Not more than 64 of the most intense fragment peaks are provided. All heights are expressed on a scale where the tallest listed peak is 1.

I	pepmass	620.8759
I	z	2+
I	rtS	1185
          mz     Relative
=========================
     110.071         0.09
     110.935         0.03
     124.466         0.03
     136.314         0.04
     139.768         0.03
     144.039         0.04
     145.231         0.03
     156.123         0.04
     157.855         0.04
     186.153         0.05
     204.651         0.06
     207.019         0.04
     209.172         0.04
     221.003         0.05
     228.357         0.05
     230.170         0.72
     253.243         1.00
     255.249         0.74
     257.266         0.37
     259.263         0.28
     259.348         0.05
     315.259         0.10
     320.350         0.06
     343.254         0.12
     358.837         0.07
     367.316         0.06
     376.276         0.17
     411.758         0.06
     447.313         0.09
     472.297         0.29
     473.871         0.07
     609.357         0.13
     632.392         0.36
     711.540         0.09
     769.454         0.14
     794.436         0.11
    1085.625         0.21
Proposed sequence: [TMT6plex]-IEHGGAAK[TMT6plex]
Assignment confidence: 0.99
PTMs: a TMT 6/10/11-plex tag on the N-terminus and a TMT 6/10/11-plex tag on K8 | Molecular formula: C49[13C]8H95N13[15N]2O15 | Precursor error: +2.5 ppm | Intensity explained: 39% | Protein: Polyadenylate-binding protein (KIW84_051447, A0A9D4WMI5) | Protein positions: 555-562 | Measured neutral mass: 1239.737 Da | Order not fixed by the main ion series: G4-A6
Fragment ions: y1+ at 376.276 | y2+ at 447.313 | y5+ at 632.392 | y6+ at 769.454 | b1+ at 343.254 | b2+ at 472.297 | b3+ at 609.357 | b6+ at 794.436 | a1+ at 315.259 | Imm-H at 110.071 | cleaved tag at 230.170

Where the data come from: The sample comes from Lathyrus oleraceus subsp. oleraceus. Sample details: material: seed protein isolate. The protease here was trypsin. Which instrument? Q Exactive.